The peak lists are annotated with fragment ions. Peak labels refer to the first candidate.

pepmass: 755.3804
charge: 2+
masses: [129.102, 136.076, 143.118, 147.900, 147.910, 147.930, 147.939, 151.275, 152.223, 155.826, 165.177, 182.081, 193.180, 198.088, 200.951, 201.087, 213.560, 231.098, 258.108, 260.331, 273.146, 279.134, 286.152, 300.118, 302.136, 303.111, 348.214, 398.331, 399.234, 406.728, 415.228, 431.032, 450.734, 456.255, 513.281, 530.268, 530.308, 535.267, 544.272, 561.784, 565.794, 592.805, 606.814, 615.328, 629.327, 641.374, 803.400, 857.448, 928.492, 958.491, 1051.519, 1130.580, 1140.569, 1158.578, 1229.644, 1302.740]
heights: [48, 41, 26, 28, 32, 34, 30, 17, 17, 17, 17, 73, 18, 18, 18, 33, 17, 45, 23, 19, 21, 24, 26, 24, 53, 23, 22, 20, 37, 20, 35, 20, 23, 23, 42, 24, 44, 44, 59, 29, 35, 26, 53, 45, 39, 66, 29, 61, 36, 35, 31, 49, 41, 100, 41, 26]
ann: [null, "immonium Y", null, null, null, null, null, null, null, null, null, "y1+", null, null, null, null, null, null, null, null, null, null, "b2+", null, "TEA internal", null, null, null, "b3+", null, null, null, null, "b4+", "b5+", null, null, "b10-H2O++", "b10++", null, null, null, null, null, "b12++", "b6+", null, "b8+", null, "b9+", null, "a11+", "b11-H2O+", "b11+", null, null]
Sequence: REIGGKSETEAVAY
Confidence in the match: firm
PTMs: none
Chemical formula: C64H104N18O24
Mass error: -0.6 ppm
Intensity explained: 42%
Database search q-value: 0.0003
Protein's organism: Caenorhabditis elegans
Measured neutral mass: 1508.746 Da
Residues whose order the peaks leave open: R1-E2, S7-E8

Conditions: Derived from Caenorhabditis elegans. Experimental condition: strain: syp-4::ha(ie29); gfp::cosa-1(meIs8); genotype: HA-tagged SYP-4, GFP-tagged COSA-1; material: meiotic nuclei from germline; time: young adult (48 hours after L1); medium: peptone-enriched nematode growth medium with E. coli OP50; treatment: bait: anti-HA antibody (SYP-4::HA); extract: anti-HA immunoprecipitation, in-gel digestion. Digested with chymotrypsin.